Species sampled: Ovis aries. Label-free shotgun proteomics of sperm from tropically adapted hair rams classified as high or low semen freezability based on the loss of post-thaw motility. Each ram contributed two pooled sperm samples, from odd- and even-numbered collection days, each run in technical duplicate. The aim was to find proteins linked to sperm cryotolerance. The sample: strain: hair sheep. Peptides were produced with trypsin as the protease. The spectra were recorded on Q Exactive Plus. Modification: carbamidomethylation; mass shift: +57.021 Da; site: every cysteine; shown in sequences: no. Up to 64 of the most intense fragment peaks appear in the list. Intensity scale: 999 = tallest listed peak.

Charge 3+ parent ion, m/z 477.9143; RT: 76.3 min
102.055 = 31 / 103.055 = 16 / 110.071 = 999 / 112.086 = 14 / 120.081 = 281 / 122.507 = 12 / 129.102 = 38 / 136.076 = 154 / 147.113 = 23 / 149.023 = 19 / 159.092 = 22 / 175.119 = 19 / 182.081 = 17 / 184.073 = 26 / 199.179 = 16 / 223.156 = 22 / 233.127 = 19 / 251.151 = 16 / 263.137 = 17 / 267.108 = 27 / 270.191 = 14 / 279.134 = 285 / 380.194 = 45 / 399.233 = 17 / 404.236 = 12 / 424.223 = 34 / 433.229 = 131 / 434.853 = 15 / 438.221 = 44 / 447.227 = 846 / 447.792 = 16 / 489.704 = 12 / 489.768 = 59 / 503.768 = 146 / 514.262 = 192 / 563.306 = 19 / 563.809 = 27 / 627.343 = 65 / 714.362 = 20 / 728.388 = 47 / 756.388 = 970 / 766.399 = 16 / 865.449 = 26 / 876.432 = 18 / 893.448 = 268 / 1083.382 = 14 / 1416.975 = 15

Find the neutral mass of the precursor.
Neutral mass: 1430.721 Da; formula: (m/z − 1.00728) × 3.

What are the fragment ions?
imm(H) 110.071, b6 756.388, b7^2+ 447.227, y2 279.134, imm(F) 120.081, b7 893.448, b4 514.262, imm(Y) 136.076, b8^2+ 503.768, b5 627.343, a6 728.388, int(LEH) 380.194, b7-H2O^2+ 438.221, imm(E) 102.055, int(EH) 267.108, a7 865.449, int(HL-CO) 223.156, y1 182.081, b3 399.233, int(HL) 251.151, b2 270.191, imm(R-NH3) 112.086

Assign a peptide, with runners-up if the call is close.
RLEDLEHLFPY, 0.99

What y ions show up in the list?
y1 and y2.

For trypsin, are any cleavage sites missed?
After R1; 1 in total.

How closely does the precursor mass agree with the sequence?
m/z (calc) = 477.9137; error = +1.2 ppm.